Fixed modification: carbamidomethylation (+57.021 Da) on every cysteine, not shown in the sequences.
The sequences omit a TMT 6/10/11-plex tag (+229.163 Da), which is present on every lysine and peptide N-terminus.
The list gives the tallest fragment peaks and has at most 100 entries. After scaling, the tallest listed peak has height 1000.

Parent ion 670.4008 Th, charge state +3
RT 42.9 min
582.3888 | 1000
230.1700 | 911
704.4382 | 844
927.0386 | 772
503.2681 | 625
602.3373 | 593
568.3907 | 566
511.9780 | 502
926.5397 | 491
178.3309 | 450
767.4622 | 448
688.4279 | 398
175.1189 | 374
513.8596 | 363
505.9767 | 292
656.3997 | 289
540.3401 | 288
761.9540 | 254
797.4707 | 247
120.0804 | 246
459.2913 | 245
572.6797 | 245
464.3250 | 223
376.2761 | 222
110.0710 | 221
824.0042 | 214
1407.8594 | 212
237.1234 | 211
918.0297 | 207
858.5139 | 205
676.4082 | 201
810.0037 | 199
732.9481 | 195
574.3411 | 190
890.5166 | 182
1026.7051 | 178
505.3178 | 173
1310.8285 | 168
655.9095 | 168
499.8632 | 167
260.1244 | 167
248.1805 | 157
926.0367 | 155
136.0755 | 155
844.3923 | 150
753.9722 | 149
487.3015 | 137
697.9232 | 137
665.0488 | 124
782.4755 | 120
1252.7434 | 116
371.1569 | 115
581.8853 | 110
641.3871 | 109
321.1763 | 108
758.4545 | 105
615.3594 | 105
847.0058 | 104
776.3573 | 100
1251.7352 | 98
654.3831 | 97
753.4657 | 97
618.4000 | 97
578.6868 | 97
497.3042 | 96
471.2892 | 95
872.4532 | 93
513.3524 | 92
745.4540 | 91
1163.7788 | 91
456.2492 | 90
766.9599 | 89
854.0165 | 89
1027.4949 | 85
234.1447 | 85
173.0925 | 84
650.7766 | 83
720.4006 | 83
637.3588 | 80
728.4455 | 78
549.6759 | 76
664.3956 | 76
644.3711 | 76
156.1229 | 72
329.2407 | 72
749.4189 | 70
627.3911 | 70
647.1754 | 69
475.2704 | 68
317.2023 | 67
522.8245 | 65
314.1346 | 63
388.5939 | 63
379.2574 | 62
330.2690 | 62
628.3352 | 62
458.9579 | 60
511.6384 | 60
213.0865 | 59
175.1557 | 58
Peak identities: {"230.1700": "intact tag", "704.4382": "y10^2", "503.2681": "b3", "602.3373": "b4", "175.1189": "y1", "761.9540": "b10^2", "797.4707": "b11^2", "1407.8594": "y10", "574.3411": "a4", "1310.8285": "y9", "655.9095": "y9^2", "753.9722": "y11^2", "487.3015": "y4", "697.9232": "b9^2", "641.3871": "b8^2", "615.3594": "y5", "847.0058": "y13^2", "745.4540": "y11-NH3^2", "854.0165": "b12^2", "728.4455": "y6", "664.3956": "p-H2O^3", "475.2704": "a3", "317.2023": "b1"}
Putative peptide: SGEVPPQKLQALQR (prob. 0.99)
Molecular formula: C83[13C]8H155N23[15N]2O25 | Theoretical neutral mass: 2008.1835 Da | Precursor mass error: -1.5 ppm | Intensity explained: 30% | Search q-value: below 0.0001 | Source protein: Protein lin-7 homolog C (LIN7C, Q9NUP9) | Protein positions: 27-40 | Taxon: Homo sapiens | Measured neutral mass: 2008.181 Da | Residues the ladder does not order: G2-E3, P6-K8

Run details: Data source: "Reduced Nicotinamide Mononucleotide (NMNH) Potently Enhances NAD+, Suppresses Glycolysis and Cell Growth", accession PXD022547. The material is from Homo sapiens. Conditions of this sample: material: cultured cells. The peptides come from proteins digested with trypsin. Instrument and fragmentation method: Orbitrap Fusion Lumos, HCD.